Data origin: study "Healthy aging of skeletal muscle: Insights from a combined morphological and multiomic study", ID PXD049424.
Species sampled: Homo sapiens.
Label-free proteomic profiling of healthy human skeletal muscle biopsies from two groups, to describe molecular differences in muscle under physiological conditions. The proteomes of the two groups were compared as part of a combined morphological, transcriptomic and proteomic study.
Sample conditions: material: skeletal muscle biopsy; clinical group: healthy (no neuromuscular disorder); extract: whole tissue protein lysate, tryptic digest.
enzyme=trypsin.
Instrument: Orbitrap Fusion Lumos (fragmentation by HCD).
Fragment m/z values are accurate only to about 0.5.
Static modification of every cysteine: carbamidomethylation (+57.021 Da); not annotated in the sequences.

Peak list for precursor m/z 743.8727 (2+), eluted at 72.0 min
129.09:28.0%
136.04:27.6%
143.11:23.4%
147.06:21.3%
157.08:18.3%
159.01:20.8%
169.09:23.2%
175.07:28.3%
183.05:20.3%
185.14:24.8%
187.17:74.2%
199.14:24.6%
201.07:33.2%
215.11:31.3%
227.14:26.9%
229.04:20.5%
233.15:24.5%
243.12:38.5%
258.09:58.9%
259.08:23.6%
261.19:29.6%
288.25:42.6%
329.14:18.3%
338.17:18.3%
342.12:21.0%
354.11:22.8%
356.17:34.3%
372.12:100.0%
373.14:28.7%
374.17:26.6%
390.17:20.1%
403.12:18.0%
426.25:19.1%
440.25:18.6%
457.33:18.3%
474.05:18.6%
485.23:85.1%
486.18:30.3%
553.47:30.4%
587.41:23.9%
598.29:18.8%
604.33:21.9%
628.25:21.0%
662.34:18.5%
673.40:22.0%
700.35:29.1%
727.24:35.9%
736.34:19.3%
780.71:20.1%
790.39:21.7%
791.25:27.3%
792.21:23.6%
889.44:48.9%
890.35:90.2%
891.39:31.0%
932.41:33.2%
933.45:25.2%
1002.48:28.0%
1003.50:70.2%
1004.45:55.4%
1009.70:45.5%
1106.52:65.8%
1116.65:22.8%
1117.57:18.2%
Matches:
- [+27.9949]-SAANLIVEEEDLR, probability 0.85
- other, probability 0.15
Modifications: formylation on the N-terminus
Molecular formula: C62H103N17O25
Theoretical neutral mass: 1485.7311 Da
Mass error: -0.2 ppm
Matched intensity: 33%
Bonds covered: 9 of 12
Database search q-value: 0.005
Observed mass: 1485.731 Da
Fragment annotation:
129.09:28.0% = ?
136.04:27.6% = ?
143.11:23.4% = ?
147.06:21.3% = ?
157.08:18.3% = y1-18
159.01:20.8% = a2
169.09:23.2% = b2-18
175.07:28.3% = y1
183.05:20.3% = ?
185.14:24.8% = ?
187.17:74.2% = b2
199.14:24.6% = ?
201.07:33.2% = ?
215.11:31.3% = ?
227.14:26.9% = ?
229.04:20.5% = ?
233.15:24.5% = ?
243.12:38.5% = ?
258.09:58.9% = b3
259.08:23.6% = ?
261.19:29.6% = ?
288.25:42.6% = y2
329.14:18.3% = ?
338.17:18.3% = ?
342.12:21.0% = ?
354.11:22.8% = b4-18
356.17:34.3% = ?
372.12:100.0% = b4
373.14:28.7% = b4 M+1
374.17:26.6% = ?
390.17:20.1% = ?
403.12:18.0% = y3
426.25:19.1% = ?
440.25:18.6% = ?
457.33:18.3% = ?
474.05:18.6% = ?
485.23:85.1% = b5
486.18:30.3% = b5 M+1
553.47:30.4% = ?
587.41:23.9% = ?
598.29:18.8% = b6
604.33:21.9% = ?
628.25:21.0% = ?
662.34:18.5% = ?
673.40:22.0% = ?
700.35:29.1% = ?
727.24:35.9% = ?
736.34:19.3% = ?
780.71:20.1% = ?
790.39:21.7% = y6
791.25:27.3% = ?
792.21:23.6% = ?
889.44:48.9% = y7
890.35:90.2% = ?
891.39:31.0% = ?
932.41:33.2% = ?
933.45:25.2% = ?
1002.48:28.0% = y8
1003.50:70.2% = ?
1004.45:55.4% = ?
1009.70:45.5% = ?
1106.52:65.8% = ?
1116.65:22.8% = ?
1117.57:18.2% = ?